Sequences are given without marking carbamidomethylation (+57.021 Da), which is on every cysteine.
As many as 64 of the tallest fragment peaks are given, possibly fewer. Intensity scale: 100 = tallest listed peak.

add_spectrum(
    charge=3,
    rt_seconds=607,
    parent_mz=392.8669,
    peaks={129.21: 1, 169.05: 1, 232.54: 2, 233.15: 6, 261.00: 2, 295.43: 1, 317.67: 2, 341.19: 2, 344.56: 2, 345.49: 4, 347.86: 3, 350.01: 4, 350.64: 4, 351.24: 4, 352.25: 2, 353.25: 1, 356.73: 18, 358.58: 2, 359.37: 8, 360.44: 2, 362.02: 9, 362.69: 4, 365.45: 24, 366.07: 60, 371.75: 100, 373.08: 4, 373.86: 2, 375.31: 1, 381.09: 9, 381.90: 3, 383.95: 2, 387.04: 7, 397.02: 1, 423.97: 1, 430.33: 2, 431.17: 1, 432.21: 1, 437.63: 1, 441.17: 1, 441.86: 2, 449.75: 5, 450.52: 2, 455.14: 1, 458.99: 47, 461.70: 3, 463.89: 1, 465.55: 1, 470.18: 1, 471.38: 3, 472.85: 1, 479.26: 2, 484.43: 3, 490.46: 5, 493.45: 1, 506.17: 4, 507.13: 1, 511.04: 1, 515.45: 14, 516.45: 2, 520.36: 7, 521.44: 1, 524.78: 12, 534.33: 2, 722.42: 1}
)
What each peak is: 351.24 is y3 +FGK, 362.02 is y6(2+) +NEK, 458.99 is y8(2+) +GH, 515.45 is y9(2+) +L, 233.15 is a2, 387.04 is p-H2O(3+)
Leading candidate: M[Oxidation]LGHNEKFGK, 98%
Modifications: oxidation on M1
Calculated monoisotopic mass: 1175.5757 Da
Precursor mass error: +2.7 ppm
Explained intensity: 20%
Bonds covered: 4 of 9
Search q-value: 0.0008
Taxon: Trichococcus patagoniensis
Precursor neutral mass: 1175.579 Da

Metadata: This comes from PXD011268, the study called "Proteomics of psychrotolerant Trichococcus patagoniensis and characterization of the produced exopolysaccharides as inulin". Biological source: Trichococcus patagoniensis. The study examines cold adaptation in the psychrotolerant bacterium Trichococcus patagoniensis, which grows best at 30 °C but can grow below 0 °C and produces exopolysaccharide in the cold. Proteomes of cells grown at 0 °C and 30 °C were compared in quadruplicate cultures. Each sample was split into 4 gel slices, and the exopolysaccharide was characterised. Experimental condition: strain: DSM 18806T; material: cells; treatment: growth at 30 °C; extract: French press lysate, in-gel tryptic digest; fraction: gel slice b. Enzyme: trypsin. MS instrument: LTQ Orbitrap | fragmentation: CID. Fragment tolerance: 0.5 m/z.